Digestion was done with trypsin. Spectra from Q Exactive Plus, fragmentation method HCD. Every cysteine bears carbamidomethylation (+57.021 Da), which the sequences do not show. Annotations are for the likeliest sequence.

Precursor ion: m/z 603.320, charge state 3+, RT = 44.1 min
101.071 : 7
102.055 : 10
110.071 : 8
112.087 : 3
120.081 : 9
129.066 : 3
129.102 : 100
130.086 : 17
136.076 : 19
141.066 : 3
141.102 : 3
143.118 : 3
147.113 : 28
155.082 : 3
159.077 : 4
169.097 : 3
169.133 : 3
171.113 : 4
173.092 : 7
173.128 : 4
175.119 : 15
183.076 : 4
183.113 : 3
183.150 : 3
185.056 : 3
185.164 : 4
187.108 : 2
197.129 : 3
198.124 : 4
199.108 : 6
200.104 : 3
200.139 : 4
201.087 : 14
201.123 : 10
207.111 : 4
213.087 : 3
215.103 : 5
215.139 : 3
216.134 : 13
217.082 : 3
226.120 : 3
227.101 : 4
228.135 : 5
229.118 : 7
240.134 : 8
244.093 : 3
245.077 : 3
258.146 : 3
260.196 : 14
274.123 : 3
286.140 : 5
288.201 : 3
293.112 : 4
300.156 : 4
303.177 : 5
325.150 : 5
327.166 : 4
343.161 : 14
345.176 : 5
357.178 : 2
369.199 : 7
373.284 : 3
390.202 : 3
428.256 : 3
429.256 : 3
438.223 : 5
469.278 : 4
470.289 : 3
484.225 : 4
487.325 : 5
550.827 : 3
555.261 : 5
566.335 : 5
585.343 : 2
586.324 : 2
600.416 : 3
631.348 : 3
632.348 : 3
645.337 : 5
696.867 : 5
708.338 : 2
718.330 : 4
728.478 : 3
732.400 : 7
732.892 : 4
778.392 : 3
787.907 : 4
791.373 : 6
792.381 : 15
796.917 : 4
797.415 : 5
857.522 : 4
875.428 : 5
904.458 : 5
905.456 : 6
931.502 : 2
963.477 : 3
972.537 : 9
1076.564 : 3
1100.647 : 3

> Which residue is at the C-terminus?
K, that is, lysine.

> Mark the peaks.
101.071 -> immonium Q; 102.055 -> immonium E; 129.102 -> y1-H2O+; 130.086 -> y1-NH3+; 136.076 -> immonium Y; 147.113 -> y1+; 173.092 -> b3++; 198.124 -> b2-H2O+; 199.108 -> b2-NH3+; 216.134 -> b2+; 260.196 -> y2+; 327.166 -> b3-H2O+; 345.176 -> b3+; 373.284 -> y3+; 429.256 -> y7++; 469.278 -> internal QINL; 470.289 -> y4-NH3+; 487.325 -> y4+; 550.827 -> y9++; 600.416 -> y5+; 696.867 -> y11++; 718.330 -> b12++; 728.478 -> y6+; 732.400 -> y12++; 787.907 -> y13-H2O++; 796.917 -> y13++; 797.415 -> y13++ iso1; 857.522 -> y7+; 972.537 -> y8+; 1100.647 -> y9+

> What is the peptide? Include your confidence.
{"SKEAYEKDEQINLLK": 0.99}

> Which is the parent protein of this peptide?
Golgin subfamily A member 4 (GOLGA4, Q13439), residues 1471 to 1485.

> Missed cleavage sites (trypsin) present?
2, on the C-terminal side of K2 and K7.

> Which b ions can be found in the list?
b2, b3 and b12.